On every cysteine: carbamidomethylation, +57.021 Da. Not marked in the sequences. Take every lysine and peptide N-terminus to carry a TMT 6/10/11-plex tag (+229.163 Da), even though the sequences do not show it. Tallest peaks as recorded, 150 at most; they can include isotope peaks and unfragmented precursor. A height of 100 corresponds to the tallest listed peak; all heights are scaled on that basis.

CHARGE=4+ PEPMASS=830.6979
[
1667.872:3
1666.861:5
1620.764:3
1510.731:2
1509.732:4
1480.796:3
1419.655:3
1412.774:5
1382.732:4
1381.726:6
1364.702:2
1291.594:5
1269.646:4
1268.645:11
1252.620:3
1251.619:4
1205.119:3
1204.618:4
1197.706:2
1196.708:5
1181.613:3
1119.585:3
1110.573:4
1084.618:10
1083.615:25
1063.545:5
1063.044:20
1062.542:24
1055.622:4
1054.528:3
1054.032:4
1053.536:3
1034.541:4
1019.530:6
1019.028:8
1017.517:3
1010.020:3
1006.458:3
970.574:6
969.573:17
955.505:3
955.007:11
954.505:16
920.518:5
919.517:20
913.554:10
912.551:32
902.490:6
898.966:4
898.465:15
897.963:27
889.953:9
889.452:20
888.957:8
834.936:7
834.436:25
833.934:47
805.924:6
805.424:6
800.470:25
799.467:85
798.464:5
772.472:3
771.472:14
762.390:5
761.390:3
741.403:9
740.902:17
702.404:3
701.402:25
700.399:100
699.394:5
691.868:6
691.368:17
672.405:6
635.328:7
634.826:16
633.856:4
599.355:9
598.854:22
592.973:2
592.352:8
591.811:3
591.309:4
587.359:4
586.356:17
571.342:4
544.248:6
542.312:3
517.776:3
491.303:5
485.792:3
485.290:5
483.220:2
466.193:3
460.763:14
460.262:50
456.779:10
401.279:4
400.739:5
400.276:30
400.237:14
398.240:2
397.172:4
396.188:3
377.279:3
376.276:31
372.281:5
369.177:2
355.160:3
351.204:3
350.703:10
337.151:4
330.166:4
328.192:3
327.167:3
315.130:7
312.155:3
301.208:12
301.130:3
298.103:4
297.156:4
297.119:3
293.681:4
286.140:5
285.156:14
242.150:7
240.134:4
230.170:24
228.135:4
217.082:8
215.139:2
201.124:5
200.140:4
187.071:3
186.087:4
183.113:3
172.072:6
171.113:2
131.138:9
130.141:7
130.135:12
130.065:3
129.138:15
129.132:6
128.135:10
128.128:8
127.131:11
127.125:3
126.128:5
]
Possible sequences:
1. AVWNVLGNLSEIQGEVLSFDGNRTDK	99%
Formula: C141[13C]8H237N37[15N]2O46
Bond coverage: 23 of 25
Protein's organism: Homo sapiens
Order not shown by the fragments: G21-R23
Peak assignments: 376.276 [y1 +K], 491.303 [y2 +D], 592.352 [y3 +T], 919.517 [y6 +GNR], 460.262 [y6(2+)], 1034.541 [y7 +D], 517.776 [y7(2+)], 1181.613 [y8 +F], 591.309 [y8(2+)], 1268.645 [y9 +S], 634.826 [y9(2+)], 1381.726 [y10 +L], 691.368 [y10(2+)], 1480.796 [y11 +V], 740.902 [y11(2+)], 805.424 [y12(2+) +E], 1666.861 [y13 +G], 833.934 [y13(2+)], 897.963 [y14(2+) +Q], 954.505 [y15(2+) +I], 1019.028 [y16(2+) +E], 1062.542 [y17(2+) +S], 1204.618 [y20(2+) +GNL], 301.208 [b1 +A], 400.276 [b2 +V], 586.356 [b3 +W], 700.399 [b4 +N], 799.467 [b5 +V], 912.551 [b6 +L], 969.573 [b7 +G], 1083.615 [b8 +N], 1196.708 [b9 +L], 1412.774 [b11 +SE], 902.490 [y6-NH3], 1017.517 [y7-NH3], 1251.619 [y9-NH3], 888.957 [y14-H2O(2+)], 889.452 [y14-NH3(2+)], 1010.020 [y16-H2O(2+)], 1053.536 [y17-H2O(2+)], 1110.573 [y18-NH3(2+)], 372.281 [a2], 672.405 [a4], 771.472 [a5], 1055.622 [a8], 171.113 [internal LG], 172.072 [internal GN], 183.113 [internal LS-H2O], 186.087 [internal QG], 187.071 [internal GE], 200.140 [internal NL-CO], 201.124 [internal LS], 217.082 [internal SE], 228.135 [internal NL], 242.150 [internal IQ], 285.156 [internal LGN], 286.140 [internal GEV], 297.119 [internal QGE-H2O], 301.130 [internal WN], 312.155 [internal LSE-H2O], 315.130 [internal QGE], 330.166 [internal LSE], 398.240 [internal LGNL], 230.170 [cleaved tag], 126.128 [tag reporter], 127.125 [tag reporter], 127.131 [tag reporter], 128.128 [tag reporter], 128.135 [tag reporter], 129.132 [tag reporter], 129.138 [tag reporter], 130.135 [tag reporter], 130.141 [tag reporter], 131.138 [tag reporter], 377.279 [y1 isotope], 401.279 [b2 isotope], 460.763 [y6(2+) isotope], 587.359 [b3 isotope], 591.811 [y8(2+) isotope], 635.328 [y9(2+) isotope], 691.868 [y10(2+) isotope], 701.402 [b4 isotope], 702.404 [b4 2nd isotope], 741.403 [y11(2+) isotope], 772.472 [a5 isotope], 800.470 [b5 isotope], 805.924 [y12(2+) isotope], 834.436 [y13(2+) isotope], 834.936 [y13(2+) 2nd isotope], 889.953 [y14-NH3(2+) isotope], 898.465 [y14(2+) isotope], 898.966 [y14(2+) 2nd isotope], 913.554 [b6 isotope], 920.518 [y6 isotope], 955.007 [y15(2+) isotope], 955.505 [y15(2+) 2nd isotope], 970.574 [b7 isotope], 1019.530 [y16(2+) isotope], 1054.032 [y17-H2O(2+) isotope], 1054.528 [y17-H2O(2+) 2nd isotope], 1063.044 [y17(2+) isotope], 1063.545 [y17(2+) 2nd isotope], 1084.618 [b8 isotope], 1197.706 [b9 isotope], 1205.119 [y20(2+) isotope], 1252.620 [y9-NH3 isotope], 1269.646 [y9 isotope], 1382.732 [y10 isotope], 1667.872 [y13 isotope]

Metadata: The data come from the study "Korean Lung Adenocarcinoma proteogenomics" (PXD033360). The analysed material came from Homo sapiens. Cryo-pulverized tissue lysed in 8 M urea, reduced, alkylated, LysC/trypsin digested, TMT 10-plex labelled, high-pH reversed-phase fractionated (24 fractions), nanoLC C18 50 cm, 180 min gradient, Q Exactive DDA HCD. Sample conditions: material: lung tissue; clinical group: never-smoker lung adenocarcinoma without EGFR or ALK alteration; extract: tryptic peptides, high-pH reversed-phase fraction, global proteome; fraction: 16. For digestion, trypsin was used. Which instrument and fragmentation? Q Exactive and HCD.